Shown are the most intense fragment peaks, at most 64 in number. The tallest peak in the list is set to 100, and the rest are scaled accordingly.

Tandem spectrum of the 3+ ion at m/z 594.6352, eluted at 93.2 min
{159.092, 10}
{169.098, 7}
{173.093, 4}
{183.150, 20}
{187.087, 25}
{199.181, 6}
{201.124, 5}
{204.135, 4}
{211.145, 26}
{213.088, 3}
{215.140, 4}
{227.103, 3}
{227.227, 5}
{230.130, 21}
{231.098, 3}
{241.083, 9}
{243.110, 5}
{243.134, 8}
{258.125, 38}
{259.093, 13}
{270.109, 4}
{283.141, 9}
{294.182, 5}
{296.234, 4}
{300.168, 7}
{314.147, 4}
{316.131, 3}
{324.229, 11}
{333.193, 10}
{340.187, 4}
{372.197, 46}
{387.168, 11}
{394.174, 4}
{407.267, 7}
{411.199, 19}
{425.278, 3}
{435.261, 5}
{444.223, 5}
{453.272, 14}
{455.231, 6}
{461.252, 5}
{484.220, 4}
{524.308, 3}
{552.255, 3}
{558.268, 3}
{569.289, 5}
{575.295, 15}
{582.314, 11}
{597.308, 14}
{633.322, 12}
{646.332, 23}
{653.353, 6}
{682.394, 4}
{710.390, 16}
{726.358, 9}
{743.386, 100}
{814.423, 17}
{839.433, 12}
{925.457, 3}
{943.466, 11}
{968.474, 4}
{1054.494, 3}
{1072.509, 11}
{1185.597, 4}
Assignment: AWEPLIEEAPANQWK
Estimated probability: 0.99
Modifications: none | Calculated monoisotopic mass: 1780.8784 Da | Intensity explained: 83% | Bond coverage: 12 of 14 | Protein match: NADH dehydrogenase [ubiquinone] 1 alpha subcomplex subunit 5 (ndufa5, Q5BJA2) | Position in protein: 99-113 | Residues whose order the peaks leave open: A1-W2, W14-K15
Ions assigned: y2 at 333.193, y3 at 461.252, y4 at 575.295, y5 at 646.332, y6 at 743.386, y6(2+) at 372.197, y7 at 814.423, y8 at 943.466, y9 at 1072.509, y10 at 1185.597, b2 at 258.125, b3 at 387.168, b4 at 484.220, b5 at 597.308, b6 at 710.390, b7 at 839.433, b8 at 968.474, y3-NH3 at 444.223, y4-NH3 at 558.268, y6-NH3 at 726.358, y8-H2O at 925.457, y9-H2O at 1054.494, a2 at 230.130, a6 at 682.394, internal-AP at 169.098, internal-PL-CO at 183.150, internal-PL at 211.145, internal-IE-CO at 215.140, internal-EP at 227.103, internal-EE-CO at 231.098, internal-EE-H2O at 241.083, internal-NQ at 243.110, internal-IE at 243.134, internal-EE at 259.093, internal-PAN at 283.141, internal-ANQ at 314.147, internal-WE at 316.131, internal-PLI at 324.229, internal-EPL at 340.187, internal-PANQ at 411.199, internal-EPLI at 453.272, internal-PLIEE at 582.314, internal-PLIEEA at 653.353, Imm-W at 159.092

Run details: The sample derives from Danio rerio. Protein digestion was performed with trypsin. Precursor fragmentation: HCD.